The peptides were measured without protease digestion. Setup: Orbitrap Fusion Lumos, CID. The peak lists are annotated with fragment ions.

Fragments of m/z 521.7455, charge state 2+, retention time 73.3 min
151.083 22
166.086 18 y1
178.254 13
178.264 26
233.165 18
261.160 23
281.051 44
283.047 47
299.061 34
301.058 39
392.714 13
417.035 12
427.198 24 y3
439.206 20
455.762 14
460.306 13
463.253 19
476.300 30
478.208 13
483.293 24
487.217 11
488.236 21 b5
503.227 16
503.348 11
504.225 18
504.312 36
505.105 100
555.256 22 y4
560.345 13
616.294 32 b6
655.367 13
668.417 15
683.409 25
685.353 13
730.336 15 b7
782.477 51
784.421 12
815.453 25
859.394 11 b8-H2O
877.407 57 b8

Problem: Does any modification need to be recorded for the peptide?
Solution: No.

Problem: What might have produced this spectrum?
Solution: TEGSIQNFF
Confidence in the match: 0.99

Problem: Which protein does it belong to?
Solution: Phosphatidylinositol 3-kinase catalytic subunit type 3 (PIK3C3, Q8NEB9), residues 696 to 704.

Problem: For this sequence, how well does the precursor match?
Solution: m/z (calc) = 521.7456; error = -0.3 ppm.

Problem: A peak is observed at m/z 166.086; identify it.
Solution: The ion at m/z 166.086 is y1, corresponding to the last residue (F), charge 1+.

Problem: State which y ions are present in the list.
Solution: y1, y3 and y4.